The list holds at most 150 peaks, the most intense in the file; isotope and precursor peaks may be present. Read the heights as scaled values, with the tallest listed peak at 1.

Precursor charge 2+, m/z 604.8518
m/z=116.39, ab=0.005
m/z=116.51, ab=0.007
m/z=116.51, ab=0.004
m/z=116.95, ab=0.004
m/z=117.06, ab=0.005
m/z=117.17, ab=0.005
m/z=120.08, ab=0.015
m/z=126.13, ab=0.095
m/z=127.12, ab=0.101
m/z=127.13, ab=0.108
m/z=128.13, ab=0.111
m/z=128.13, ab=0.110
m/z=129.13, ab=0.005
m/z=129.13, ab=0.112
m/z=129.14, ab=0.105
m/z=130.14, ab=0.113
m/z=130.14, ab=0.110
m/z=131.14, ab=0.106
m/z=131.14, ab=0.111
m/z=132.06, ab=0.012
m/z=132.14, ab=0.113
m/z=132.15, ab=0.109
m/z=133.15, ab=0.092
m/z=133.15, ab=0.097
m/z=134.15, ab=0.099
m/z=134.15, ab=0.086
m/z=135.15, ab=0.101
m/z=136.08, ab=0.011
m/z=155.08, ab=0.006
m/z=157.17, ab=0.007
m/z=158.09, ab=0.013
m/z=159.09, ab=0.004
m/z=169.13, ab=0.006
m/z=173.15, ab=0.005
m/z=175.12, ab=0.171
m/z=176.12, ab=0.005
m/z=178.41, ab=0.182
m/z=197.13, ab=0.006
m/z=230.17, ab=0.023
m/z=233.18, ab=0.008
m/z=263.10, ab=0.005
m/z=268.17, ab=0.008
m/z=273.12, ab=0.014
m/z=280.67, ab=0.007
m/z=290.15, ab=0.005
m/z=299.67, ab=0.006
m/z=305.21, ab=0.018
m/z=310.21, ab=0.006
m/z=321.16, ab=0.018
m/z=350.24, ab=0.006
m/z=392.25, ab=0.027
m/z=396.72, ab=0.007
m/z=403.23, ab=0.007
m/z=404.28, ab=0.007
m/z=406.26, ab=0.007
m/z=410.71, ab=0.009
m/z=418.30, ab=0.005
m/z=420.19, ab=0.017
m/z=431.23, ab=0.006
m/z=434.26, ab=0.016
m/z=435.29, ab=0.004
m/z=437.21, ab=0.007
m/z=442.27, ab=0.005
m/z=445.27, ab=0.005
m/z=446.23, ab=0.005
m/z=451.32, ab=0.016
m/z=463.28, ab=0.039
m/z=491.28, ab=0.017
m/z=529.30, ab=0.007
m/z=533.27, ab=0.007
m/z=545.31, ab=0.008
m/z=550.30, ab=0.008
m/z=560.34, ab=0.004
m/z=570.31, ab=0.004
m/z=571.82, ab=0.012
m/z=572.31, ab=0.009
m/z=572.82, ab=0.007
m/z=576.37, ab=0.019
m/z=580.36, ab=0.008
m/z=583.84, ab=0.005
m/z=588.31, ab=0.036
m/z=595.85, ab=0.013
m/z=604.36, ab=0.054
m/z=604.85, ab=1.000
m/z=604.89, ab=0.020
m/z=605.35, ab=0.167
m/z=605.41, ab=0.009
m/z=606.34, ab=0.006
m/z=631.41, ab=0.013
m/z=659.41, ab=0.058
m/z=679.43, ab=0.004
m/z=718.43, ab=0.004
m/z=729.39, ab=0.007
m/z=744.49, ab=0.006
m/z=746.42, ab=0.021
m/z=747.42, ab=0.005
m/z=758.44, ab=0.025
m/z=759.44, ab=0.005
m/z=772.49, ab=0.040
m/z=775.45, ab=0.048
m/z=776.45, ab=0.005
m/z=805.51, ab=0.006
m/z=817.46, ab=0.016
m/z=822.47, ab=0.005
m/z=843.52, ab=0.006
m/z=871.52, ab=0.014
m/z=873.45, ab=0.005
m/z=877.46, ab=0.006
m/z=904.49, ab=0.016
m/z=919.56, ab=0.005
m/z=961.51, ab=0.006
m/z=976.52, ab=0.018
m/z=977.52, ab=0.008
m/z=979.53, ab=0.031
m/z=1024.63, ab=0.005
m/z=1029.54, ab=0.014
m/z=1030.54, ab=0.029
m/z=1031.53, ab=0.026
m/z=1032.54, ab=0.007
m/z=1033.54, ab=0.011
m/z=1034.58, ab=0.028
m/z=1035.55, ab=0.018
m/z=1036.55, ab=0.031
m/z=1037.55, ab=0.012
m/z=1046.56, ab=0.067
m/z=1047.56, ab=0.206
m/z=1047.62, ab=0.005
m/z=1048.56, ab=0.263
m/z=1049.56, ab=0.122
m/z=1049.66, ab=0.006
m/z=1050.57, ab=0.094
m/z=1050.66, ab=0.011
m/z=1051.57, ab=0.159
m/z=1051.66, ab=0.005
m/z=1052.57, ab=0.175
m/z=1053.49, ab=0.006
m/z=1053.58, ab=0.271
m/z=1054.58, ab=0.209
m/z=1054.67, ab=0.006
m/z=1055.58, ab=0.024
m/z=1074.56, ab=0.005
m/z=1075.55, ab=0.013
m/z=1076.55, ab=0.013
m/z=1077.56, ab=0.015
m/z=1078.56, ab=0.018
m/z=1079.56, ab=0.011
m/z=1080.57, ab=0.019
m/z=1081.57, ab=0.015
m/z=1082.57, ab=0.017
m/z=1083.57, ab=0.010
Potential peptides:
#1 [+304.2071]-SAPVIFDR, 99%
Mods: a TMTpro tag on the N-terminus | Theoretical neutral mass: 1207.6886 Da | Matched intensity: 56% | Bonds covered: 7 of 7 | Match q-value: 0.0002 | Neutral mass: 1207.689 Da | Order not fixed by the main ion series: none
Fragment ions: 604.85 (precursor++); 175.12 (y1); 605.35 (precursor++ isotope); 130.14 (reporter); 132.14 (reporter); 129.13 (reporter); 131.14 (reporter); 128.13 (reporter); 128.13 (reporter); 130.14 (reporter); 132.15 (reporter); 127.13 (reporter); 131.14 (reporter); 129.14 (reporter); 127.12 (reporter); 135.15 (reporter); 134.15 (reporter); 133.15 (reporter); 126.13 (reporter); 133.15 (reporter); 134.15 (reporter); 659.41 (b4); 772.49 (b5); 463.28 (b2); 1034.58 (b7); 392.25 (b1); 746.42 (y6); 305.21 (whole tag); 420.19 (y3-NH3); 817.46 (y7); 120.08 (F immonium); 273.12 (y2-NH3); 595.85 (precursor-H2O++); 631.41 (a4); 158.09 (y1-NH3); 550.30 (y4); 437.21 (y3); 533.27 (y4-NH3); 729.39 (y6-NH3); 744.49 (a5); 747.42 (y6 isotope); 919.56 (b6); 290.15 (y2); 445.27 (b2-H2O); 129.13 (reporter); 176.12 (y1 isotope); 435.29 (a2); 560.34 (b3)

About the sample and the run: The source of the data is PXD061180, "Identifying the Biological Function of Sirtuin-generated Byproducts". Species: Homo sapiens. The sample: strain: HCT116; material: cell lysate; extract: soluble fraction after 48-58 °C heat gradient; multiplexed treatments: water control, O-acetyl-ADP-ribose, ADP-ribose, nicotinamide, NAD, AMP (1 mM each). The sample was digested using trypsin. Run on Orbitrap Fusion Lumos, fragmented with HCD.